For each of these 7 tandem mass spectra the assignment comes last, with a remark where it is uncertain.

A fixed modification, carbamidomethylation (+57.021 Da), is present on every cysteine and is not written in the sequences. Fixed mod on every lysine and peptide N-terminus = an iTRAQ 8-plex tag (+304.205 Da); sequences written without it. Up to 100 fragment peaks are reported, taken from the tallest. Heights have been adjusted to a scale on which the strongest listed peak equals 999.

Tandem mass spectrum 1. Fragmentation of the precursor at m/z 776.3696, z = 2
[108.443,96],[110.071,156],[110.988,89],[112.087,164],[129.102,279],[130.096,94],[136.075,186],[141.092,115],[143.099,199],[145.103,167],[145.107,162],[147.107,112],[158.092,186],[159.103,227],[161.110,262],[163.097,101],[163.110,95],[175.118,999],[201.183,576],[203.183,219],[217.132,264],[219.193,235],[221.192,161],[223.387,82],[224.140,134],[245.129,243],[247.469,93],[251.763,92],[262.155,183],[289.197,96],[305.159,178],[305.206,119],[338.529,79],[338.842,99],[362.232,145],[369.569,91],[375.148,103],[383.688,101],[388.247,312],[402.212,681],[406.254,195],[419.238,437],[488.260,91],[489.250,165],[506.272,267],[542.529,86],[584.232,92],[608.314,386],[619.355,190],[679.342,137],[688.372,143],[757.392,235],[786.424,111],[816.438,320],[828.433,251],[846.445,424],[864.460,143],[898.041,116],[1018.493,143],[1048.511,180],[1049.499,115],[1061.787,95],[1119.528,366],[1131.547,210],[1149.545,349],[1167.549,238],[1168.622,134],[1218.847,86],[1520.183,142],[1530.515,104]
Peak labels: 175.118 (y1+ +R), 419.238 (y3+ +PF), 506.272 (y4+ +S), 619.355 (y5+ +L), 406.254 (b1+ +T), 608.314 (b3+ +SD), 679.342 (b4+ +A), 158.092 (y1-NH3+), 305.159 (y2-NH3+), 402.212 (y3-NH3+), 488.260 (y4-H2O+), 489.250 (y4-NH3+), 688.372 (y6-H3PO4+), 846.445 (y8-H3PO4+), 1048.511 (y10-H3PO4+), 112.087 (Imm-R-NH3), 305.206 (whole tag), 1049.499 (y10-H3PO4+ M+1)
Plausible peptides:
- TSDASS[+79.9663]LSPFR 0.80
- TSDAS[+79.9663]SLSPFR 0.10
- TSDASSLS[+79.9663]PFR 0.05
The peaks do not settle the modification site.

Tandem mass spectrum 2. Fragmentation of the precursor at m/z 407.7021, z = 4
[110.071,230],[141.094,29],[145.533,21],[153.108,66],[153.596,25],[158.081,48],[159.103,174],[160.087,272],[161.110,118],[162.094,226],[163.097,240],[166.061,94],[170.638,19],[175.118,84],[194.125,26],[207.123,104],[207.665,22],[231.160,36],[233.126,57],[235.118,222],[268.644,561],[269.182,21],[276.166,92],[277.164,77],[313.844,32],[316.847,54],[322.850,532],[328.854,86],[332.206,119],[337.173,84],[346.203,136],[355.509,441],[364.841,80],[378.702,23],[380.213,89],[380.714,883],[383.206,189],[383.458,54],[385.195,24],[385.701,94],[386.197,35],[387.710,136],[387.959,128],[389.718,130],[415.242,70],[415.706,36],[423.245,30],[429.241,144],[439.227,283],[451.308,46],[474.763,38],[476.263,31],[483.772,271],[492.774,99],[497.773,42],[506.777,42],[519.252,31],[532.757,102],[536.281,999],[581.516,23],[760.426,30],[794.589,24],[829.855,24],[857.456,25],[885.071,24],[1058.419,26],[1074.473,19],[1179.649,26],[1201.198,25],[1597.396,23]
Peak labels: 175.118 (y1+ +R), 276.166 (y2+ +T), 439.227 (y3+ +Y), 536.281 (y4+ +P), 268.644 (y4++), 337.173 (y5++ +H), 385.701 (y6++ +P), 231.160 (b1++ +R), 346.203 (b3++ +TE), 364.841 (b6+++ +S[+79.9663]PH), 519.252 (y4-NH3+), 760.426 (b4-H3PO4+), 380.714 (b4-H3PO4++), 429.241 (b5-H3PO4++), 497.773 (b6-H3PO4++), 383.206 (prec-H3PO4++++), 207.123 (internal PH-CO), 235.118 (internal PH), 110.071 (Imm-H), 383.458 (prec-H3PO4++++ M+1), 386.197 (y6++ M+1)
Plausible peptides:
- RTES[+79.9663]PHPYTR 0.98

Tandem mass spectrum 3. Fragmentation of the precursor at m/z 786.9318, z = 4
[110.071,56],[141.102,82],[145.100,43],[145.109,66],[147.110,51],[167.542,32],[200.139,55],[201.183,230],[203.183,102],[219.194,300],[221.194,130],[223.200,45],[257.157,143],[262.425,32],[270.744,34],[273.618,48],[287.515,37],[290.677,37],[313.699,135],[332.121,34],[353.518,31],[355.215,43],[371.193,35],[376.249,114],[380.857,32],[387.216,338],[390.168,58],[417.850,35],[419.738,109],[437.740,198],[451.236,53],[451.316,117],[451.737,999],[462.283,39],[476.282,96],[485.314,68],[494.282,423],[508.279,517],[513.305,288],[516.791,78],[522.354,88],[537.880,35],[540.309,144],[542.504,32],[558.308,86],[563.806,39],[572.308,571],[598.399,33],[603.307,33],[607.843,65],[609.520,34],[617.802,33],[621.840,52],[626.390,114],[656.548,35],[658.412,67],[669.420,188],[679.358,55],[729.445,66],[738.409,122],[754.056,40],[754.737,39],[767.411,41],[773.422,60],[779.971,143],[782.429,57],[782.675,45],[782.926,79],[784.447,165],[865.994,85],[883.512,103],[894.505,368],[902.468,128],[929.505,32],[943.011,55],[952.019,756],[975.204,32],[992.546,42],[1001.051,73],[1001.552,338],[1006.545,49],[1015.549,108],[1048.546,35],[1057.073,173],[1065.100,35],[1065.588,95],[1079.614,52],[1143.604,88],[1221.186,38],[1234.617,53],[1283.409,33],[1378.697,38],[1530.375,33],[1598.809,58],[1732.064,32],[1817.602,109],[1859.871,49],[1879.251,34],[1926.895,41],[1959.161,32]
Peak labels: 451.316 (y1+ +K), 522.354 (y2+ +A), 669.420 (y3+ +F), 784.447 (y4+ +D), 883.512 (y5+ +V), 658.412 (y6++ +K), 729.445 (y8++ +AA), 779.971 (y9++ +T), 865.994 (y11++ +GD), 894.505 (y12++ +G), 952.019 (y13++ +N[+0.9840]), 1001.552 (y14++ +V), 1065.588 (y15++ +Q), 376.249 (b1+ +A), 513.305 (b2+ +H), 257.157 (b2++), 626.390 (b3+ +I), 313.699 (b3++), 773.422 (b4+ +M[+15.9949]), 387.216 (b4++), 902.468 (b5+ +E), 451.737 (b5++), 1015.549 (b6+ +I), 508.279 (b6++), 1143.604 (b7+ +Q), 572.308 (b7++), 621.840 (b8++ +V), 679.358 (b9++ +N[+0.9840]), 754.737 (b16+++), 943.011 (y13-H2O++), 992.546 (y14-H2O++), 1057.073 (y15-NH3++), 1079.614 (b7-CH4SO+), 485.314 (a2+), 598.399 (a3+), 782.429 (prec-H2O++++), 782.675 (prec-NH3++++), 371.193 (internal EIQ), 390.168 (internal IM[+15.9949]E), 110.071 (Imm-H), 782.926 (prec-NH3++++ M+1)
Plausible peptides:
- AHIM[+15.9949]EIQVN[+0.9840]GGDTAAKVDFAK 0.90

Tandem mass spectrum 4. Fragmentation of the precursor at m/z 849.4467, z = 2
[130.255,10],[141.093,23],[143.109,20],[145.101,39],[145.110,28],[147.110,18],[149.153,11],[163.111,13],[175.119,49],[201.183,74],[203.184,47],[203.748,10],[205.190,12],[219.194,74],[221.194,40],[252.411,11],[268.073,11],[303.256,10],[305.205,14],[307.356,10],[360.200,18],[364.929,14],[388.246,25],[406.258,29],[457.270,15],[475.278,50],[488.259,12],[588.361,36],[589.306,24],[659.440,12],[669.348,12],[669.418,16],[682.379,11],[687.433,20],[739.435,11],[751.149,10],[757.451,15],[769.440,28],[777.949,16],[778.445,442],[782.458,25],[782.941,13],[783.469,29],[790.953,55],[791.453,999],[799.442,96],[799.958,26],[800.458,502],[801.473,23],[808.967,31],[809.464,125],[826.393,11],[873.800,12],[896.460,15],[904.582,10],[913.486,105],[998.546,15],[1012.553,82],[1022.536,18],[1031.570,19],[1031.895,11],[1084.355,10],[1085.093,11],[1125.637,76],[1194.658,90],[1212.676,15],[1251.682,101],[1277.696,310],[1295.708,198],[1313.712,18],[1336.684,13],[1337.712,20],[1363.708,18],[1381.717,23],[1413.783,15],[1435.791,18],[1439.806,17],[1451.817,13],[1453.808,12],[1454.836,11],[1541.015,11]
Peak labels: 175.119 (y1+ +R), 360.200 (y3+ +GQ), 488.259 (y4+ +Q), 589.306 (y5+ +T), 799.442 (y7+ +PL), 913.486 (y8+ +N), 1012.553 (y9+ +V), 1125.637 (y10+ +L), 406.258 (b1+ +T), 896.460 (y8-NH3+), 1194.658 (y11-H3PO4+), 475.278 (b2-H3PO4+), 588.361 (b3-H3PO4+), 687.433 (b4-H3PO4+), 801.473 (b5-H3PO4+), 800.458 (prec-H3PO4++)
Plausible peptides:
- TS[+79.9663]LVNPLTQGQR 0.90
- T[+79.9663]SLVNPLTQGQR 0.10
The peaks do not settle the modification site.

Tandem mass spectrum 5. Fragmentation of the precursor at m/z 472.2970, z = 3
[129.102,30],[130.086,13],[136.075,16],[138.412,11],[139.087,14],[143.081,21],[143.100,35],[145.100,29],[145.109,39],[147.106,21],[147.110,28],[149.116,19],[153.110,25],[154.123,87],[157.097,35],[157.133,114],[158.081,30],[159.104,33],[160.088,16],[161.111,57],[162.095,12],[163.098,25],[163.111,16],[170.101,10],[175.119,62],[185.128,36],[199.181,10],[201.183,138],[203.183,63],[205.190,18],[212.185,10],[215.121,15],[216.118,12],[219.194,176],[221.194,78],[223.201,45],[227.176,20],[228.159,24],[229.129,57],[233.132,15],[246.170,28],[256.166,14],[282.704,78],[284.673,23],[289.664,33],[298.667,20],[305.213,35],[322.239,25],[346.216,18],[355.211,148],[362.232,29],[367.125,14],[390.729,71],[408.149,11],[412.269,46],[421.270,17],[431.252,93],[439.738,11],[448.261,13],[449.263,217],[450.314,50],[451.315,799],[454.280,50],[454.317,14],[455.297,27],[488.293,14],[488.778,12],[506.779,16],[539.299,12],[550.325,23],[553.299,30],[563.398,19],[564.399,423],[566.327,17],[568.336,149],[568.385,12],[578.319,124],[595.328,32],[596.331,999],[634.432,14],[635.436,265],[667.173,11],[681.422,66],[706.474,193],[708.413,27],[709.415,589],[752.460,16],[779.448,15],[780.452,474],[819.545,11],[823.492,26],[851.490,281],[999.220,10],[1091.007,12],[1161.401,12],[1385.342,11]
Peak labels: 451.315 (y1+ +K), 564.399 (y2+ +L), 282.704 (y2++), 635.436 (y3+ +A), 706.474 (y4+ +A), 362.232 (b1+ +G), 449.263 (b2+ +S), 596.331 (b3+ +F), 709.415 (b4+ +L), 780.452 (b5+ +A), 851.490 (b6+ +A), 431.252 (b2-H2O+), 578.319 (b3-H2O+), 421.270 (a2+), 568.336 (a3+), 681.422 (a4+), 752.460 (a5+), 823.492 (a6+), 143.081 (internal AA), 157.133 (internal LA-CO), 185.128 (internal LA), 256.166 (internal LAA), 305.213 (whole tag)
Plausible peptides:
- GSFLAALK 0.99

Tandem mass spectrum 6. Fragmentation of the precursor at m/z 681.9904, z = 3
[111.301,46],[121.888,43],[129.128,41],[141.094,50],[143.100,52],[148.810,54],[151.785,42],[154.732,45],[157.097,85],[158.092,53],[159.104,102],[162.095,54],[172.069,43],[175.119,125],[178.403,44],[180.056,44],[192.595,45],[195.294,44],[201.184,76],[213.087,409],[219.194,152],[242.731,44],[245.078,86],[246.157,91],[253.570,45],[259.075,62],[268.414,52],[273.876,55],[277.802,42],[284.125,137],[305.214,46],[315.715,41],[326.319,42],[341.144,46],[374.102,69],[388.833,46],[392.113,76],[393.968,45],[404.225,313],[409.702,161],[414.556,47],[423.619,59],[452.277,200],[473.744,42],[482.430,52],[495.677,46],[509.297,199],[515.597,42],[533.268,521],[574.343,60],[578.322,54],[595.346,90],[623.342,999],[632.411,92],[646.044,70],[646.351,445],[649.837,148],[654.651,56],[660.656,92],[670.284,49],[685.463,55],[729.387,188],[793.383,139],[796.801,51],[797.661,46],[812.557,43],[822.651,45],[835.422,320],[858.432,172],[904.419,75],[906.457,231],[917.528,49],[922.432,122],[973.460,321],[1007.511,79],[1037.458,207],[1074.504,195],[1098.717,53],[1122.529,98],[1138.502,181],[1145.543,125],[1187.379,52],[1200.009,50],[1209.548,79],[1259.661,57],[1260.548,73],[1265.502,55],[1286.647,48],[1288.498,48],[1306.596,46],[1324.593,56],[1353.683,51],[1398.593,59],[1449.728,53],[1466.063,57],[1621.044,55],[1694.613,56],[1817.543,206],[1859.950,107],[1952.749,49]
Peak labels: 175.119 (y1+ +R), 246.157 (y2+ +A), 159.104 (y3++ +A), 404.225 (y4+ +S), 533.268 (y5+ +E), 646.351 (y6+ +I), 793.383 (y7+ +M[+15.9949]), 922.432 (y8+ +E), 1037.458 (y9+ +D), 1138.502 (y10+ +T), 1209.548 (y11+ +A), 1324.593 (y12+ +D), 452.277 (b1+ +F), 509.297 (b2+ +G), 623.342 (b3+ +N), 835.422 (b5+ +PD), 906.457 (b6+ +A), 1007.511 (b7+ +T), 1122.529 (b8+ +D), 1398.593 (b10+ +EM[+15.9949]), 158.092 (y1-NH3+), 729.387 (y7-CH4SO+), 858.432 (y8-CH4SO+), 904.419 (y8-H2O+), 973.460 (y9-CH4SO+), 1074.504 (y10-CH4SO+), 1145.543 (y11-CH4SO+), 595.346 (a3+), 660.656 (prec-CH4SO+++), 172.069 (internal GN), 213.087 (internal PD), 245.078 (internal DE), 284.125 (internal PDA), 374.102 (internal DEM[+15.9949]-H2O), 392.113 (internal DEM[+15.9949]), 305.214 (whole tag)
Plausible peptides:
- FGNPDATDEM[+15.9949]IESAAR 0.99

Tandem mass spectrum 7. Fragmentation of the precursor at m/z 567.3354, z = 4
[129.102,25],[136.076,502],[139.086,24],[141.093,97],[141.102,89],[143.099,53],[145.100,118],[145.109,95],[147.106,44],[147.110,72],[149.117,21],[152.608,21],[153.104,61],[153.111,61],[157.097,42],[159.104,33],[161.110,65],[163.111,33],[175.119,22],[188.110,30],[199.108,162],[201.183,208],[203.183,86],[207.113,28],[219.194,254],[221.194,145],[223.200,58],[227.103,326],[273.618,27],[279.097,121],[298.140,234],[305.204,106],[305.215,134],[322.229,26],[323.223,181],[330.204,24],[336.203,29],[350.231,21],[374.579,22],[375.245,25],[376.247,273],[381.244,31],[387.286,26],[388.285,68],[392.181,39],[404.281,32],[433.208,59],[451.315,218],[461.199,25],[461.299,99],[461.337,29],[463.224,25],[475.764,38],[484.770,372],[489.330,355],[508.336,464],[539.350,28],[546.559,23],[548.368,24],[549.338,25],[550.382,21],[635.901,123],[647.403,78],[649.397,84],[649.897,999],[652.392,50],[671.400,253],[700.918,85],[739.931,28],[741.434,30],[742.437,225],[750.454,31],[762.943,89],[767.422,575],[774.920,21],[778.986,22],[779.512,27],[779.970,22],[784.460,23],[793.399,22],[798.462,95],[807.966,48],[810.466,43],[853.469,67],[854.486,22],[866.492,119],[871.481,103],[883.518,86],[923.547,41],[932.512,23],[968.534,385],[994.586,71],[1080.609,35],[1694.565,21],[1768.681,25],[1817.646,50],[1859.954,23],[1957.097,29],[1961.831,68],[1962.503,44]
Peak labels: 451.315 (y1+ +K), 508.336 (y2+ +G), 671.400 (y3+ +Y), 336.203 (y3++), 742.437 (y4+ +A), 871.481 (y5+ +E), 968.534 (y6+ +P), 484.770 (y6++), 700.918 (y7++ +K), 750.454 (y8++ +V), 807.966 (y9++ +D), 376.247 (b1+ +A), 489.330 (b2+ +I), 652.392 (b3+ +Y), 767.422 (b4+ +D), 866.492 (b5+ +V), 649.897 (b6++ +K), 762.943 (b8++ +PE), 798.462 (b9++ +A), 853.469 (y5-H2O+), 475.764 (y6-H2O++), 461.337 (a2+), 199.108 (internal PE-CO), 227.103 (internal PE), 279.097 (internal YD), 298.140 (internal PEA), 392.181 (internal IYD), 461.199 (internal PEAY), 647.403 (internal DVK), 810.466 (internal YDVK), 136.076 (Imm-Y), 305.215 (whole tag), 854.486 (y5-H2O+ M+1)
Plausible peptides:
- AIYDVKPEAYGK 0.99

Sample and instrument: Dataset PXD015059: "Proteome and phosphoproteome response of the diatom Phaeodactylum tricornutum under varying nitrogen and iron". Sample species: Phaeodactylum tricornutum. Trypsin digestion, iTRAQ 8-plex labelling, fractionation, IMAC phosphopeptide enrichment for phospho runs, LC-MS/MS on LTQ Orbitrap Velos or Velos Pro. Which instrument? LTQ Orbitrap Velos.